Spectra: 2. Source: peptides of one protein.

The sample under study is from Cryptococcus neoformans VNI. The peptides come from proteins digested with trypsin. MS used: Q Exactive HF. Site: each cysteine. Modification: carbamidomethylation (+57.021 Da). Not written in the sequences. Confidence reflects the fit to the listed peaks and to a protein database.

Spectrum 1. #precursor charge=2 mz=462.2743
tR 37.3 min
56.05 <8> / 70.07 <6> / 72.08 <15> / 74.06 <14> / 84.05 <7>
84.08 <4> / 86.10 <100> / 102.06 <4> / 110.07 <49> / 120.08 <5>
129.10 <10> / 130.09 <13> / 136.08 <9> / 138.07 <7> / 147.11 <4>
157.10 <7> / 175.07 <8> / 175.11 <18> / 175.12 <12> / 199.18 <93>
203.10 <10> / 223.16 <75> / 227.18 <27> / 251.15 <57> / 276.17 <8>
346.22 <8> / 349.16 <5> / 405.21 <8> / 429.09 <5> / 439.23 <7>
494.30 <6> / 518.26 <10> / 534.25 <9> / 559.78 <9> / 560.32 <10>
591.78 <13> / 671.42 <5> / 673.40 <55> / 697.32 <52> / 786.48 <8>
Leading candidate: HILSLGQR (prob. 99%)
Fragment annotation: 84.05 imm. Q-NH3, 86.10 imm. L/I, 110.07 imm. H, 175.12 y1, 199.18 internal IL-CO, 223.16 a2, 227.18 internal IL, 251.15 b2, 346.22 b3-H2O, 560.32 y5, 673.40 y6, 786.48 y7

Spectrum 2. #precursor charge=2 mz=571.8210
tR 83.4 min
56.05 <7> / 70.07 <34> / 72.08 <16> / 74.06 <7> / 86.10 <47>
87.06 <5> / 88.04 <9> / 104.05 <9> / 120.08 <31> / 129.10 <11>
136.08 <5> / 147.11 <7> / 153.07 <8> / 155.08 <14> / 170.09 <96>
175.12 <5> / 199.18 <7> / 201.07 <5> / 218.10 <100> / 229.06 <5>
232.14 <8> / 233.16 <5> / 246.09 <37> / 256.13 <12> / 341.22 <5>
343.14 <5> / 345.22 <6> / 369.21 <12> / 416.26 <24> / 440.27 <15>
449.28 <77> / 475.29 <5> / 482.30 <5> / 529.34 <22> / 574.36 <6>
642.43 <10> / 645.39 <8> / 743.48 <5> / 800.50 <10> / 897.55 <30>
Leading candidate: NMPGTLIALGR (prob. 99%)
Fragment annotation: 70.07 imm. P, 74.06 imm. T, 86.10 imm. L/I, 87.06 a1, 104.05 imm. M, 155.08 internal PG, 175.12 y1, 218.10 a2, 229.06 b2-NH3, 232.14 y2, 246.09 b2, 256.13 internal PGT, 343.14 b3, 345.22 y3, 369.21 internal PGTL, 416.26 y4, 440.27 y9-H2O 2+, 449.28 y9 2+, 482.30 internal PGTLI, 529.34 y5, 642.43 y6, 743.48 y7, 800.50 y8, 897.55 y9

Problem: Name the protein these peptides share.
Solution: dihydroxy-acid dehydratase (CNAG_05497, J9VWV5).

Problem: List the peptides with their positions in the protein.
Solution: HILSLGQR (83-90), NMPGTLIALGR (156-166).

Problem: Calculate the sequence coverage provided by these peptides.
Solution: 3% coverage, from 19 of 596 residues.